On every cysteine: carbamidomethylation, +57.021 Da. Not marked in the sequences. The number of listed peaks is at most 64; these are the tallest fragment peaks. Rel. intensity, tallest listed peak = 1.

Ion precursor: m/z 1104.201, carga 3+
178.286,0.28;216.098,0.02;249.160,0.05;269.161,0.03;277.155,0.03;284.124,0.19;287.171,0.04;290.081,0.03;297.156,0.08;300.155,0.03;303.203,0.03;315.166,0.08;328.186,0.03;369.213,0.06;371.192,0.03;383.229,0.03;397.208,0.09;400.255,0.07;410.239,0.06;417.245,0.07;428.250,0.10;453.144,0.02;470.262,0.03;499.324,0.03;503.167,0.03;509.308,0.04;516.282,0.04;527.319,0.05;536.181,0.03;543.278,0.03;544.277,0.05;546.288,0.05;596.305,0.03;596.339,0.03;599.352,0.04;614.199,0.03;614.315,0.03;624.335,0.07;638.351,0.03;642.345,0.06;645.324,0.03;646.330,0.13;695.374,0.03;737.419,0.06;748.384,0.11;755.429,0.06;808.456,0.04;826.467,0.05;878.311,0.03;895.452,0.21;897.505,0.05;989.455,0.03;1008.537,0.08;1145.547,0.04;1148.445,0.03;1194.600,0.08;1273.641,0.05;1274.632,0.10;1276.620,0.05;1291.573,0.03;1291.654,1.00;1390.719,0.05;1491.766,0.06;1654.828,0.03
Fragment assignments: y12+ at 1291.654; y8+ at 895.452; internal-PGE at 284.124; y12++ at 646.330; y7+ at 748.384; b5+ at 428.250; y12-NH3+ at 1274.632; internal-PGEI at 397.208; y9+ at 1008.537; y11+ at 1194.600; b4+ at 315.166; b4-H2O+ at 297.156; b7-H2O+ at 624.335; y4+ at 417.245; a5+ at 400.255; y14+ at 1491.766; b8-H2O+ at 737.419; b5-H2O+ at 410.239; b7+ at 642.345; b8+ at 755.429; b9+ at 826.467; y13+ at 1390.719; y12-H2O+ at 1273.641; b10+ at 897.505; internal-PGEIF at 544.277; b6+ at 527.319; y5+ at 546.288; b6-H2O+ at 509.308; b9-H2O+ at 808.456; a4+ at 287.171; internal-CE at 290.081; internal-DLA at 300.155; y3+ at 303.203; internal-DLAA at 371.192; y15+ at 1654.828; a6+ at 499.324; internal-PGEIFT at 645.324; internal-IVD at 328.186; internal-CEY at 453.144; b3+ at 216.098
Putative peptide: AGSVIVDLAAQNGGNCEYTVPGEIFTTENGVK [near certain, 99%]
Modified residues: only the fixed ones | Calculated mass: 3309.5823 Da | Bonds covered: 19 of 31 | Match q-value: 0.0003 | From protein: NAD(P) transhydrogenase subunit alpha (pntA, P07001) | Location: 277-308 | Species: Escherichia coli | Stretches of unproven order: A1-S3, Q11-E17, G22-E23, G30-K32

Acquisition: Sample species: Escherichia coli. Recorded for this sample: run type: fraction series; strain: K12; material: affinity pull-down eluate from cell lysate; genotype: SPA-tagged nusG; treatment: anti-FLAG pull-down, bait NusG; extract: sulfo-SDA crosslinked tryptic peptides, peptide size exclusion fraction; fraction: SEC fraction 07. Digest: trypsin. The mass spectrometer used for acquisition was Orbitrap Fusion Lumos.